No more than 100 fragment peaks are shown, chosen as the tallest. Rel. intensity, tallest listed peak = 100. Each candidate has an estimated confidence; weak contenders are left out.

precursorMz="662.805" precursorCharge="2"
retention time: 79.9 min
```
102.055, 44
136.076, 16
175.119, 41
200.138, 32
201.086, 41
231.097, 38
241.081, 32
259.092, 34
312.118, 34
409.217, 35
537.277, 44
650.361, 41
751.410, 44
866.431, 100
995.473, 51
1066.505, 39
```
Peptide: EEAEN(deam)TLQSFR
Confidence: confident, 99%
Could also be: none
Mods: deamidation on N5
Formula: C55H85N15O23
Calculated monoisotopic mass: 1323.5943 Da
Bond coverage: 8 of 10
Source protein: Vimentin (VIM, P08670)
Residues: 197-207
Organism: Homo sapiens
Observed mass: 1323.595 Da
Peak identities:
  866.431 y7
  995.473 y8
  751.410 y6
  537.277 y4
  102.055 a1
  175.119 y1
  201.086 int. EA
  650.361 y5
  1066.505 y9
  231.097 a2
  409.217 y3
  312.118 b3-H2O
  259.092 b2
  241.081 b2-H2O

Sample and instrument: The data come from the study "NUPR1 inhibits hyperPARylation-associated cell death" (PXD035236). The biological source of the sample is Homo sapiens. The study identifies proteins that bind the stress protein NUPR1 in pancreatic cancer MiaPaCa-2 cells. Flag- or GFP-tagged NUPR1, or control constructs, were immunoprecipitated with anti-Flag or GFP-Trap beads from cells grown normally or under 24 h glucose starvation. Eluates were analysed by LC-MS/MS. The sample: strain: MiaPaCa-2; material: cell lysate immunoprecipitate; treatment: control (complete DMEM); time: 24 h; extract: anti-GFP immunoprecipitation (GFP-Trap). The digesting enzyme was trypsin. Spectra were acquired by HCD fragmentation; the instrument was Q Exactive Plus.